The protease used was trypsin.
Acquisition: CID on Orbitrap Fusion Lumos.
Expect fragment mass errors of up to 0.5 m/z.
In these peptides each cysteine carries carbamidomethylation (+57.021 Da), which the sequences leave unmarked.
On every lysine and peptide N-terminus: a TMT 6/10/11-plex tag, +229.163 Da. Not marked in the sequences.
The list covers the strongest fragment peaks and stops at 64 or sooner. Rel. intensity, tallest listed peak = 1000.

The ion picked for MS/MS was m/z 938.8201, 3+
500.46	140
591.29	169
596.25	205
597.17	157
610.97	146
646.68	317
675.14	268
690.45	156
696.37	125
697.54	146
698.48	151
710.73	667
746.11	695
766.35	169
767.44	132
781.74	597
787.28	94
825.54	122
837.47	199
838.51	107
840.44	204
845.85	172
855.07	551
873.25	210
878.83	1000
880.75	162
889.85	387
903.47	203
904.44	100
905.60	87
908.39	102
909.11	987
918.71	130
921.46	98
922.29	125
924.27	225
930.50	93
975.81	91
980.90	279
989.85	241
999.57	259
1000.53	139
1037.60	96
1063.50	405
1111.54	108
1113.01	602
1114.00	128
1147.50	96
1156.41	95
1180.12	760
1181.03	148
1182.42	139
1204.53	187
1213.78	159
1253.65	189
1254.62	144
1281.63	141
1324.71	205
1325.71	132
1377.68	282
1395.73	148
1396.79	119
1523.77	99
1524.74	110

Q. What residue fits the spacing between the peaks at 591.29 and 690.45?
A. A residue mass of 99.07, that of valine (V), matches the observed gap of 99.16.

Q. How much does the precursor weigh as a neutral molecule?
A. 2813.438 Da, from (m/z − 1.00728) × 3.

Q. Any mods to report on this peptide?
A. Nope.

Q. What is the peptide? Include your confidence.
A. KYTPSGQAGAAASESLFVSNHAY
Confidence: near certain

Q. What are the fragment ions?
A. y5 591.29, y6 690.45, y7 837.47, y9 1037.60, y11 1253.65, y12 1324.71, y13 1395.73, y13 2+ 698.48, y15 1523.77, b7 2+ 610.97, b8 2+ 646.68, b9 2+ 675.14, b10 2+ 710.73, b11 2+ 746.11, b12 2+ 781.74, b14 2+ 889.85, b16 2+ 989.85, b17 2+ 1063.50, b18 2+ 1113.01, b19 2+ 1156.41, b21 2+ 1281.63, b21 3+ 855.07, b22 3+ 878.83, b14-H2O 2+ 880.75, b15-H2O 2+ 924.27, y7 13C 838.51, y11 13C 1254.62, y12 13C 1325.71, y13 13C 1396.79, y15 13C 1524.74

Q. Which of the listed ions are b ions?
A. b7, b8, b9, b10, b11, b12, b14, b16, b17, b18, b19, b21 and b22.

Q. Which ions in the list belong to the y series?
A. y5, y6, y7, y9, y11, y12, y13 and y15.